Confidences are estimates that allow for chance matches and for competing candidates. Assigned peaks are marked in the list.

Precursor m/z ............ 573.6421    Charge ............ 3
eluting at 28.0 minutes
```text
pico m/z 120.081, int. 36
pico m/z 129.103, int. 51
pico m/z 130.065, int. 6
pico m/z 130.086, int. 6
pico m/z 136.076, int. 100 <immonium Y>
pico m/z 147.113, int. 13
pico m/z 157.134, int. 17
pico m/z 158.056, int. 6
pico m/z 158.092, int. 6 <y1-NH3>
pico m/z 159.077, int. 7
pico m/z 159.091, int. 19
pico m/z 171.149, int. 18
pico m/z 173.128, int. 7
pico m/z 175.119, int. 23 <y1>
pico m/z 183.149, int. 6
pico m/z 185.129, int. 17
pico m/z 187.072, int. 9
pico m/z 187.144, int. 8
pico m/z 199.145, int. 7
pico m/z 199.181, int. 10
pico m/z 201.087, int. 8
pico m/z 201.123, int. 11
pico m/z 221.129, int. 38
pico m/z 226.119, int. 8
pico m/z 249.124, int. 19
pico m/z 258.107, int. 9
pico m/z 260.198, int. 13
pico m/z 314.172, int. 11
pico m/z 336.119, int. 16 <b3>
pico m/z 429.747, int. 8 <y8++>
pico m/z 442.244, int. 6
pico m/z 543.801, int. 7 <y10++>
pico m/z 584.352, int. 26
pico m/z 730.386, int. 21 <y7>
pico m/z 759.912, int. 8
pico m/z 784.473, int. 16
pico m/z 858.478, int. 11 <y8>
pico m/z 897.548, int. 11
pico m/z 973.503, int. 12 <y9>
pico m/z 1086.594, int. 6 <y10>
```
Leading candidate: DGYLAILDKGNEAAIR, fairly confident, 90%
Modified residues: none
Formula: C75H123N21O25
Protein's organism: Nitrospira moscoviensis
Order not shown by the fragments: D1-Y3, L4-I6, G10-I15

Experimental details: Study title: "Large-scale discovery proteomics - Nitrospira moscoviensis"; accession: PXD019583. Sample organism: Nitrospira moscoviensis. The sample: strain: M-1; genome: NZ_CP011801.1; material: cells; medium: NOB mineral salts medium with nitrite; setting: membrane bioreactor, steady state; extract: membrane protein fraction (DDM solubilised). Digestion: trypsin. Run on Q Exactive.